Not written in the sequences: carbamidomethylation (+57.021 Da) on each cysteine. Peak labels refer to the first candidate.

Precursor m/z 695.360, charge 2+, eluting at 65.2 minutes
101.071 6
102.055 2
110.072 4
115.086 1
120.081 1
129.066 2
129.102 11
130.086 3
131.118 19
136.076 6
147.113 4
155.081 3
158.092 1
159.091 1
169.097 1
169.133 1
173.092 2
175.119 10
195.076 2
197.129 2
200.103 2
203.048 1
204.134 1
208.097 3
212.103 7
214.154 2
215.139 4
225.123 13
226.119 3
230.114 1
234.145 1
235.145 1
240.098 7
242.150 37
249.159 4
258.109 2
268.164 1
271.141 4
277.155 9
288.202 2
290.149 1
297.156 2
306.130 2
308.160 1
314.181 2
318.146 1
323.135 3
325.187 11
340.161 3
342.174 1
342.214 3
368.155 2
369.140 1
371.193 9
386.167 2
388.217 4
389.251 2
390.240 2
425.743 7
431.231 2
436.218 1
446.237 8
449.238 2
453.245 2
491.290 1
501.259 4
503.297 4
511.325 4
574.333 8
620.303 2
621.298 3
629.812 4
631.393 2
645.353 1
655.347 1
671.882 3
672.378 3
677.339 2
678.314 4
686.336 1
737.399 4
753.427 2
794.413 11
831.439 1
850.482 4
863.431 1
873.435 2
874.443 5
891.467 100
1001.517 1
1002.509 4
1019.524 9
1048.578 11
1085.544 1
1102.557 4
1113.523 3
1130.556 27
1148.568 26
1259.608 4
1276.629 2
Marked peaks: immonium Q = 101.071, immonium Y = 136.076, int(PG) = 155.081, y1-NH3 = 158.092, y1 = 175.119, int(TL-H2O) = 197.129, a2 = 214.154, int(TL) = 215.139, b2-NH3 = 225.123, int(QP) = 226.119, int(QT[+27.9949]-CO) = 230.114, int(QT[+27.9949]-H2O) = 240.098, b2 = 242.150, int(QT[+27.9949]) = 258.109, y2 = 288.202, int(PGY) = 318.146, int(QT[+27.9949]Q-H2O) = 368.155, b3 = 371.193, int(QT[+27.9949]Q) = 386.167, y3 = 389.251, y8^2 = 446.237, y9-H2O^2 = 501.259, y4 = 503.297, y5 = 574.333, y11-H2O^2 = 629.812, y6 = 737.399, y7 = 794.413, y8-NH3 = 874.443, y8 = 891.467, y9-H2O = 1001.517, y9-NH3 = 1002.509, y9 = 1019.524, y10-H2O = 1130.556, y10 = 1148.568, y11-NH3 = 1259.608, y11 = 1276.629
What it could be:
- IQT[+27.9949]QPGYANTLR 0.90
Theoretical neutral mass: 1388.7048 Da | Intensity explained: 62% | Protein's organism: Mus musculus | Neutral mass: 1388.705 Da | Order not shown by the fragments: none

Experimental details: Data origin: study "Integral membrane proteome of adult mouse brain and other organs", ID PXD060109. The sample was obtained from Mus musculus. Sample conditions: genotype: wild type; material: spleen; extract: integral membrane fraction (carbonate-extracted); time: adult. Digestion enzyme: trypsin.